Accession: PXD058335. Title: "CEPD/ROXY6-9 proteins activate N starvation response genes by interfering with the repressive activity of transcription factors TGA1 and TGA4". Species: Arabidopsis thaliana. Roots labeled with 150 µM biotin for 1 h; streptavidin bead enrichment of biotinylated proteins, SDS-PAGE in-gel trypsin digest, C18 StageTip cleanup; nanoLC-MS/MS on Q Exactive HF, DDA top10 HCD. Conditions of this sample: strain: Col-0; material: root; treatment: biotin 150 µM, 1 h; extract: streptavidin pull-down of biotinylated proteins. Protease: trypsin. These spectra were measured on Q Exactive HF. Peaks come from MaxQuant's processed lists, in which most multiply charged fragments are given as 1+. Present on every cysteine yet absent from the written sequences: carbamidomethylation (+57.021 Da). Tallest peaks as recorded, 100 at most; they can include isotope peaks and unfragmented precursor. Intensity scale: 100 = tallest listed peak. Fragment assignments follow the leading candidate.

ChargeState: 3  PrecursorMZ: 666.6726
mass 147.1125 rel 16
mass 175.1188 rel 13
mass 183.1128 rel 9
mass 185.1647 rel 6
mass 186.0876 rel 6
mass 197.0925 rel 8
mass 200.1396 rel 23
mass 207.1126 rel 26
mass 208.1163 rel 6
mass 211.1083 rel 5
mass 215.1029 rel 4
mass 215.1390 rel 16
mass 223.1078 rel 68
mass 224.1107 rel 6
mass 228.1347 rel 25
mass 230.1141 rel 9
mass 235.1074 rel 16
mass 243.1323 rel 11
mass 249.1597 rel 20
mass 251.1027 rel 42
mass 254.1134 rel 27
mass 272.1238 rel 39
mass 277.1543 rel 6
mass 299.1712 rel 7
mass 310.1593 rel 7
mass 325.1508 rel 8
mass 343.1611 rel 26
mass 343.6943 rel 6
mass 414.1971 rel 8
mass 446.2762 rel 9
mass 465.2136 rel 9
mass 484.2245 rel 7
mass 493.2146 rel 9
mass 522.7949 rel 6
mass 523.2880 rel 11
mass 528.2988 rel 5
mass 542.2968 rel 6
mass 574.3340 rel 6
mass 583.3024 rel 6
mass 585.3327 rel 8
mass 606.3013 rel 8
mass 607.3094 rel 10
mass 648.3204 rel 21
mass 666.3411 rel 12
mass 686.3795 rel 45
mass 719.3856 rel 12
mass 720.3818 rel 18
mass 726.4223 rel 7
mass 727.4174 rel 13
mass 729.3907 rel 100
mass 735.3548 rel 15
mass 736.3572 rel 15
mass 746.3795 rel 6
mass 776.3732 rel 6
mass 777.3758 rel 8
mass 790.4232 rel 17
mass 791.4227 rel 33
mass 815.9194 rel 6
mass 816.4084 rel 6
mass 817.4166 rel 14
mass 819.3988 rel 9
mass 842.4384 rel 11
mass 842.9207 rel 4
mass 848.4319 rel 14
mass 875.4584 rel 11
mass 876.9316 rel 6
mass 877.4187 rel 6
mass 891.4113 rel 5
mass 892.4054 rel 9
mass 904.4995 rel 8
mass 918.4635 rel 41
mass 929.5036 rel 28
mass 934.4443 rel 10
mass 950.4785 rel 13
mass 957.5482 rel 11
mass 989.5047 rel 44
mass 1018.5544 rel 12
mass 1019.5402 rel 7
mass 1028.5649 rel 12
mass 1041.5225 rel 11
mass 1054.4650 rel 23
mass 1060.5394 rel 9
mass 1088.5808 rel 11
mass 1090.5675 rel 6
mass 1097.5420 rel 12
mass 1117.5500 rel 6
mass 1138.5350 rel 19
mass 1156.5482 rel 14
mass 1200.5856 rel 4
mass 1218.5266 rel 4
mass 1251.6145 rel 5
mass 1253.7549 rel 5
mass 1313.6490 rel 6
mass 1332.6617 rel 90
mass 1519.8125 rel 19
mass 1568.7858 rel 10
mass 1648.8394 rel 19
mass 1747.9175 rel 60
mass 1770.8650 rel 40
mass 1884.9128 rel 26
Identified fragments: 175.1188 y_1, 729.3907 y_6, 929.5036 y_8, 1028.5649 y_9, 1519.8125 y_11, 1648.8394 y_12, 1747.9175 y_13, 251.1027 b_2, 1156.5482 b_8, 815.9194 y_12-H2O^2, 816.4084 y_12-NH3^2, 1138.5350 b_8-H2O, 1251.6145 b_9-H2O, 223.1078 a_2, 224.1107 a_2+i
Possible peptides: {"SYVEK[Biotin]HVSLPTLNER": "85%", "other": "15%"}
PTMs: biotinylation on K5 | Precursor error: -4.0 ppm | Matched intensity: 26% | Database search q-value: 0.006 | Protein match: Soluble inorganic pyrophosphatase 4 (PPA4, Q9LFF9) | Protein's organism: Arabidopsis thaliana | Observed mass: 1996.996 Da | Stretches of unproven order: S1-Y2, K5-H6, P10-E14